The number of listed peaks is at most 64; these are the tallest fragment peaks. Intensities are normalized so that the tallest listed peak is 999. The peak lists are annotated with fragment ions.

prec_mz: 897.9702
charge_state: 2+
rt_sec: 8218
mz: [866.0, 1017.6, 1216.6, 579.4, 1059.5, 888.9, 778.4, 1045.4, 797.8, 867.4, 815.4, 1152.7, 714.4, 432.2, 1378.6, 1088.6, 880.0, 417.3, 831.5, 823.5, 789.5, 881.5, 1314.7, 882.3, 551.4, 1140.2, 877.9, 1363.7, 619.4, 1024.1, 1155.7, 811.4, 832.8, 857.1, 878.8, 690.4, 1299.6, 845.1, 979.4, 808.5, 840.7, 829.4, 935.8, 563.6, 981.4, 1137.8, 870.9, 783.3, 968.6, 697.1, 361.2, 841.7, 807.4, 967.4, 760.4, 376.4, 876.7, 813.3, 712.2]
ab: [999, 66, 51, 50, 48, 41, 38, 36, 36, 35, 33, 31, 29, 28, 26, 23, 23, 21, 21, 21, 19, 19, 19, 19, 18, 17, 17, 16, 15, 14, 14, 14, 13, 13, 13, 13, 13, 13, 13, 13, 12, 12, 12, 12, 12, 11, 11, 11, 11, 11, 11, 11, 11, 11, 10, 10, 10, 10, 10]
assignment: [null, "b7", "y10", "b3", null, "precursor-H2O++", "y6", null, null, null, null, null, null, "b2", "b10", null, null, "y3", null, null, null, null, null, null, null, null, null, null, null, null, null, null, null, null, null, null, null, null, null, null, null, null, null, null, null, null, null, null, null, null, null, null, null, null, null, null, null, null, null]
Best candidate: [+229.1629]-MAFPLLDM[+15.9949]VDLER
ID confidence: good
Modified residues: a TMT 6/10/11-plex tag on the N-terminus and oxidation on M8; Formula: C77[13C]4H132N17[15N]O23S2; Precursor mass error: -0.0 ppm; Matched intensity: 15%; Backbone bonds with an ion: 4 of 12; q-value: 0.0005; Protein's organism: Homo sapiens; Observed mass: 1793.926 Da; Residues whose order the peaks leave open: M1-A2, P4-D7, M8-D10, L11-R13

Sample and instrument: The sample is from Homo sapiens. Experimental condition: fraction: 17. The protease here was trypsin. Measured on Orbitrap Fusion Lumos (CID). Low-resolution MS/MS; allow 0.5 m/z on fragment masses.